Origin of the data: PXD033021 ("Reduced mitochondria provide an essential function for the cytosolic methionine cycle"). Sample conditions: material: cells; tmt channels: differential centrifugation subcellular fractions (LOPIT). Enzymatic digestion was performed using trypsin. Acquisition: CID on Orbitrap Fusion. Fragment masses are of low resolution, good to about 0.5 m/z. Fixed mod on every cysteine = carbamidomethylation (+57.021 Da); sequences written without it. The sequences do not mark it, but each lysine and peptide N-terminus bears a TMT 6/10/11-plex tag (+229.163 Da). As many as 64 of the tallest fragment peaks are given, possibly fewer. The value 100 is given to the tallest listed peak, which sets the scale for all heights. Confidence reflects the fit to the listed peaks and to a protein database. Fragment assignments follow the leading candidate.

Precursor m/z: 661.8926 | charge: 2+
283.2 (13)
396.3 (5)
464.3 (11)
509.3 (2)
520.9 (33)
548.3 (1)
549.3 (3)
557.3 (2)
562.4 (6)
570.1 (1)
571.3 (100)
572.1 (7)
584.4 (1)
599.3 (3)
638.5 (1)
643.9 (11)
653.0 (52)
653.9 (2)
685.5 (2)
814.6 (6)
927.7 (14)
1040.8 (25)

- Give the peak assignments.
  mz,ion
283.2,y2 +TY
396.3,y3 +L
509.3,y4 +I
584.4,b3 +QIL
685.5,b4 +T
814.6,b5 +E
927.7,b6 +I
1040.8,b7 +L
653.0,precursor-18^2

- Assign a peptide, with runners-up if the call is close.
  QILTEILTY
Assignment confidence: very high, 99%